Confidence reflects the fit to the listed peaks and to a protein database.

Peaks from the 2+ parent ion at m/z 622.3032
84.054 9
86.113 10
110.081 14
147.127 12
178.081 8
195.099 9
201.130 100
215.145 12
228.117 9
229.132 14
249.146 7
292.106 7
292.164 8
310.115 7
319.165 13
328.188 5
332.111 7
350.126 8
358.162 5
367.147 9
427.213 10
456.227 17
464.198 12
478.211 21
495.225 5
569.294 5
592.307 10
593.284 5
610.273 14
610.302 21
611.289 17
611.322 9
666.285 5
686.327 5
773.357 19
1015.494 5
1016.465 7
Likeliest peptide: DIEIYPGHGDK [firm]
Modifications: none | Molecular formula: C55H82N14O19 | Calculated monoisotopic mass: 1242.5881 Da | Precursor mass error: +3.0 ppm | Neutral mass: 1242.592 Da
Assigned peaks:
84.054 9 ?
86.113 10 ?
110.081 14 ?
147.127 12 ?
178.081 8 ?
195.099 9 ?
201.130 100 ?
215.145 12 ?
228.117 9 ?
229.132 14 ?
249.146 7 ?
292.106 7 ?
292.164 8 ?
310.115 7 ?
319.165 13 y3
328.188 5 ?
332.111 7 ?
350.126 8 ?
358.162 5 b3
367.147 9 ?
427.213 10 ?
456.227 17 y4
464.198 12 ?
478.211 21 ?
495.225 5 y5-H2O
569.294 5 ?
592.307 10 ?
593.284 5 y6-NH3
610.273 14 ?
610.302 21 y6
611.289 17 ?
611.322 9 ?
666.285 5 ?
686.327 5 ?
773.357 19 y7
1015.494 5 y9
1016.465 7 ?

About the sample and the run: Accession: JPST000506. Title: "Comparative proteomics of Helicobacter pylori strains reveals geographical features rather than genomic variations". Sample conditions: organism: Helicobacter pylori. Cleaved with trypsin.